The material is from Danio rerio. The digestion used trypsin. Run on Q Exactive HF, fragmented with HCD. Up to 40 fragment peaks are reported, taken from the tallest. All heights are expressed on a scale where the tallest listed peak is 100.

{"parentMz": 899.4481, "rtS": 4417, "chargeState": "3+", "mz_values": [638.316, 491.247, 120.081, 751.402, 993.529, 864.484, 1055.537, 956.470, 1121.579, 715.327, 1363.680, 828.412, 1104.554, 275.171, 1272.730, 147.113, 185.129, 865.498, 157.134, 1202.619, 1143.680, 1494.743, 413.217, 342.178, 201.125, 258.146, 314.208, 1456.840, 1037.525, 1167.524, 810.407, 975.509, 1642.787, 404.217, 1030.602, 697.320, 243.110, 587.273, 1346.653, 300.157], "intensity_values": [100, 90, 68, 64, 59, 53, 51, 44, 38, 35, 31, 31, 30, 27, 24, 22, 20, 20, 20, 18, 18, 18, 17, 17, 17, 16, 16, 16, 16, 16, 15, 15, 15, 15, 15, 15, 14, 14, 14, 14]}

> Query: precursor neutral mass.
2695.322 Da; that is (m/z − 1.00728) times 3.

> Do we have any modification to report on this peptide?
Modifications to report: none.

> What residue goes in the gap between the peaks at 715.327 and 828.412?
gap=113.085; residue=leucine or isoleucine (L/I); residue mass=113.084

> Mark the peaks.
y(1) at 147.11, y(2) at 275.17, y(3) at 404.22, y(4) at 491.25, y(5) at 638.32, y(6) at 751.40, y(7) at 864.48, y(8) at 993.53, y(9) at 1121.58, y(11) at 1363.68, y(12) at 1494.74, b(2) at 185.13, b(3) at 300.16, b(6) at 587.27, b(7) at 715.33, b(8) at 828.41, b(9) at 956.47, b(10) at 1055.54, b(11) at 1202.62, y(2)-NH3 at 258.15, y(8)-H2O at 975.51, y(9)-NH3 at 1104.55, y(11)-NH3 at 1346.65, b(7)-H2O at 697.32, b(8)-H2O at 810.41, b(10)-H2O at 1037.53, a(2) at 157.13, internal NQ at 243.11, immonium F at 120.08

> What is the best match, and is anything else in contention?
LADTADQLQVFMNQQELLFSEQK
Match confidence: almost certain, 99%